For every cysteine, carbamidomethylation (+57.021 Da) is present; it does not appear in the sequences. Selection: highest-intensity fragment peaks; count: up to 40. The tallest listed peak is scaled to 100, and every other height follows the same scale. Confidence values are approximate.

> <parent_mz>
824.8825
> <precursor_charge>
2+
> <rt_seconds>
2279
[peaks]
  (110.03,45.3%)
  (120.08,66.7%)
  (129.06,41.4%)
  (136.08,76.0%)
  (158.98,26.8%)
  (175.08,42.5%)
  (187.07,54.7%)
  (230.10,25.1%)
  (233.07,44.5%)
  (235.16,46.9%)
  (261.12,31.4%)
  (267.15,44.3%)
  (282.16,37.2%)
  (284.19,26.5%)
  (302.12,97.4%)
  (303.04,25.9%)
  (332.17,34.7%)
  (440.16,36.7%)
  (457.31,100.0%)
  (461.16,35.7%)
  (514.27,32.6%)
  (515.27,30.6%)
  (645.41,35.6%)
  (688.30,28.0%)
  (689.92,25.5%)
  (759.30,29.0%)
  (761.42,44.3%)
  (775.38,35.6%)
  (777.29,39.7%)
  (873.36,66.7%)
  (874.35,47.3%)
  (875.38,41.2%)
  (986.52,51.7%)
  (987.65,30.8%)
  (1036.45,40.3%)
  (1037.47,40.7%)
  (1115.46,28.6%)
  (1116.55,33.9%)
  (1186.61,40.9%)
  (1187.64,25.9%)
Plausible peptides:
- DSPYAEINNSTPANR (0.99)
Precursor mass error: +1.0 ppm
Intensity explained: 36%
Order taken from the database: D1-Y4, S10-T11, P12-R15
Peak assignments: 457.31 (y4), 645.41 (y6), 759.30 (y7), 873.36 (y8), 986.52 (y9), 1115.46 (y10), 1186.61 (y11), 282.16 (b3-H2O), 175.08 (a2 or y1), 136.08 (imm Y), 874.35 (y8 iso1), 987.65 (y9 iso1), 1187.64 (y11 iso1)

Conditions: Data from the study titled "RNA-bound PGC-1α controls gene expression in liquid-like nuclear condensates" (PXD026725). The sample originates from Mus musculus. The study asks how the C-terminal domain of the transcriptional coactivator PGC-1α binds RNA and assembles protein complexes in muscle cells. Recombinant His-tagged PGC-1α CTD was used to pull down interacting proteins from C2C12 myotube nuclear extracts, with or without RNase treatment, against no-bait controls; TMT proteomics was also performed. Cleavage enzyme: trypsin. Fragments were measured at unit resolution, so match them within 0.5 m/z.